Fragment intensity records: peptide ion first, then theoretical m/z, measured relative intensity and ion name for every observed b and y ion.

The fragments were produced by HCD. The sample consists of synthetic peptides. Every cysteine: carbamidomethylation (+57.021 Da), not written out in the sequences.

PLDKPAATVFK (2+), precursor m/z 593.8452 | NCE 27
1) (147.113, 200) y(1)
2) (211.144, 307) b(2)
3) (294.181, 395) y(2)
4) (326.171, 484) b(3)
5) (393.250, 50) y(3)
6) (397.724, 24) b(8)²⁺
7) (431.263, 51) y(8)²⁺
8) (447.258, 74) b(9)²⁺
9) (454.266, 341) b(4)
10) (488.777, 110) y(9)²⁺
11) (494.297, 50) y(4)
12) (520.792, 20) b(10)²⁺
13) (545.319, 250) y(10)²⁺
14) (551.319, 24) b(5)
15) (565.334, 37) y(5)
16) (622.356, 19) b(6)
17) (636.372, 39) y(6)
18) (693.393, 46) b(7)
19) (733.424, 999) y(7)
20) (794.441, 59) b(8)
21) (861.519, 166) y(8)
22) (893.509, 187) b(9)
23) (976.546, 404) y(9)
24) (1040.578, 83) b(10)
25) (1089.630, 77) y(10)

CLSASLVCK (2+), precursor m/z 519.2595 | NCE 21
1) (147.113, 59) y(1)
2) (274.122, 447) b(2)
3) (307.143, 97) y(2)
4) (361.154, 86) b(3)
5) (406.212, 52) y(3)
6) (606.328, 158) y(5)
7) (677.365, 180) y(6)
8) (764.397, 999) y(7)
9) (877.481, 48) y(8)
10) (891.406, 18) b(8)

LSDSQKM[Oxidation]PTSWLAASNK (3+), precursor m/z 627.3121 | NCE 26
1) (147.113, 28) y(1)
2) (201.123, 370) b(2)
3) (261.156, 50) y(2)
4) (302.177, 29) y(6)²⁺
5) (316.150, 70) b(3)
6) (348.188, 165) y(3)
7) (395.216, 78) y(7)²⁺
8) (403.182, 34) b(4)
9) (403.689, 71) b(7)²⁺
10) (419.225, 272) y(4)
11) (490.262, 999) y(5)
12) (502.740, 178) b(9)²⁺
13) (531.241, 91) b(5)
14) (537.783, 220) y(10)²⁺
15) (546.255, 113) b(10)²⁺
16) (603.346, 647) y(6)
17) (611.300, 20) y(11)²⁺
18) (639.295, 161) b(11)²⁺
19) (659.336, 145) b(6)
20) (675.348, 213) y(12)²⁺
21) (695.837, 98) b(12)²⁺
22) (731.356, 70) b(13)²⁺
23) (739.377, 30) y(13)²⁺
24) (782.893, 219) y(14)²⁺
25) (789.425, 393) y(7)
26) (806.371, 295) b(7)
27) (840.406, 785) y(15)²⁺
28) (876.457, 728) y(8)
29) (883.923, 792) y(16)²⁺
30) (977.505, 95) y(9)
31) (1004.472, 73) b(9)
32) (1074.558, 348) y(10)
33) (1091.504, 107) b(10)
34) (1221.593, 57) y(11)
35) (1277.583, 29) b(11)

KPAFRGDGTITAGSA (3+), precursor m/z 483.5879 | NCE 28
1) (177.087, 452) y(2)
2) (226.155, 22) b(2)
3) (234.108, 100) y(3)
4) (297.192, 8) b(3)
5) (305.146, 20) y(4)
6) (386.709, 19) b(7)²⁺
7) (406.193, 15) y(5)
8) (415.219, 6) b(8)²⁺
9) (465.743, 160) b(9)²⁺
10) (522.285, 363) b(10)²⁺
11) (572.809, 725) b(11)²⁺
12) (608.328, 504) b(12)²⁺
13) (620.325, 9) y(7)
14) (636.838, 999) b(13)²⁺
15) (680.354, 276) b(14)²⁺
16) (772.410, 19) b(7)
17) (829.432, 9) b(8)
18) (930.479, 37) b(9)
19) (1043.563, 45) b(10)

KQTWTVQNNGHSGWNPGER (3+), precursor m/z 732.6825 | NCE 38
1) (175.119, 357) y(1)
2) (257.161, 183) b(2)
3) (304.162, 33) y(2)
4) (323.171, 14) b(5)²⁺
5) (358.208, 319) b(3)
6) (361.183, 76) y(3)
7) (458.236, 887) y(4)
8) (520.239, 76) y(9)²⁺
9) (544.288, 30) b(4)
10) (548.750, 28) y(10)²⁺
11) (572.279, 337) y(5)
12) (605.771, 17) y(11)²⁺
13) (645.336, 15) b(5)
14) (662.792, 69) y(12)²⁺
15) (726.822, 49) y(13)²⁺
16) (744.404, 47) b(6)
17) (758.358, 153) y(6)
18) (776.356, 71) y(14)²⁺
19) (815.379, 520) y(7)
20) (826.880, 63) y(15)²⁺
21) (872.462, 14) b(7)
22) (902.411, 999) y(8)
23) (919.919, 35) y(16)²⁺
24) (970.443, 14) y(17)²⁺
25) (1039.470, 177) y(9)
26) (1096.492, 243) y(10)
27) (1157.570, 15) b(10)
28) (1210.535, 141) y(11)
29) (1324.578, 152) y(12)
30) (1452.636, 99) y(13)
31) (1551.705, 17) y(14)
32) (1652.752, 10) y(15)

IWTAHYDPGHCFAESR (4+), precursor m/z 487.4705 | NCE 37
1) (175.119, 197) y(1)
2) (262.151, 659) y(2)
3) (300.171, 46) b(2)
4) (385.169, 27) y(6)²⁺
5) (391.194, 91) y(3)
6) (453.698, 471) y(7)²⁺
7) (462.231, 364) y(4)
8) (482.209, 180) y(8)²⁺
9) (492.542, 85) y(12)³⁺
10) (516.221, 16) y(13)³⁺
11) (530.735, 846) y(9)²⁺
12) (588.249, 222) y(10)²⁺
13) (609.299, 644) y(5)
14) (669.780, 51) y(11)²⁺
15) (669.788, 51) b(11)²⁺
16) (738.310, 58) y(12)²⁺
17) (743.322, 19) b(12)²⁺
18) (769.330, 999) y(6)
19) (773.828, 13) y(13)²⁺
20) (824.352, 16) y(14)²⁺
21) (906.389, 103) y(7)
22) (963.410, 141) y(8)
23) (1060.463, 348) y(9)
24) (1175.490, 63) y(10)
25) (1338.553, 31) y(11)
26) (1338.568, 31) b(11)

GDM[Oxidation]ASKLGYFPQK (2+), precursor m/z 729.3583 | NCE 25
1) (147.113, 130) y(1)
2) (275.171, 76) y(2)
3) (320.091, 211) b(3)
4) (372.224, 999) y(3)
5) (391.128, 132) b(4)
6) (478.160, 118) b(5)
7) (519.293, 269) y(4)
8) (569.816, 24) y(10)²⁺
9) (592.276, 29) b(11)²⁺
10) (606.255, 66) b(6)
11) (643.334, 563) y(11)²⁺
12) (656.306, 27) b(12)²⁺
13) (682.356, 62) y(5)
14) (700.848, 61) y(12)²⁺
15) (719.339, 206) b(7)
16) (739.377, 343) y(6)
17) (776.361, 60) b(8)
18) (852.461, 351) y(7)
19) (939.424, 168) b(9)
20) (980.556, 154) y(8)
21) (1067.588, 210) y(9)
22) (1086.492, 529) b(10)
23) (1138.625, 139) y(10)
24) (1183.545, 22) b(11)
25) (1311.604, 102) b(12)

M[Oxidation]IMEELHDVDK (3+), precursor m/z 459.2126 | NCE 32
1) (147.113, 999) y(1)
2) (261.127, 85) b(2)
3) (262.140, 129) y(2)
4) (307.151, 133) y(5)²⁺
5) (361.208, 110) y(3)
6) (363.693, 139) y(6)²⁺
7) (392.167, 33) b(3)
8) (476.235, 279) y(4)
9) (492.735, 72) y(8)²⁺
10) (558.255, 169) y(9)²⁺
11) (613.294, 197) y(5)
12) (726.378, 129) y(6)
13) (855.421, 112) y(7)
14) (984.463, 93) y(8)

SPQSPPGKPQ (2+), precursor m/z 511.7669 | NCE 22
1) (147.076, 99) y(1)
2) (185.092, 87) b(2)
3) (244.129, 415) y(2)
4) (312.179, 82) y(6)²⁺
5) (313.151, 97) b(3)
6) (400.183, 603) b(4)
7) (419.725, 120) y(8)²⁺
8) (468.251, 160) y(9)²⁺
9) (497.235, 41) b(5)
10) (526.298, 128) y(5)
11) (623.351, 999) y(6)
12) (710.383, 346) y(7)
13) (779.405, 303) b(8)
14) (838.442, 99) y(8)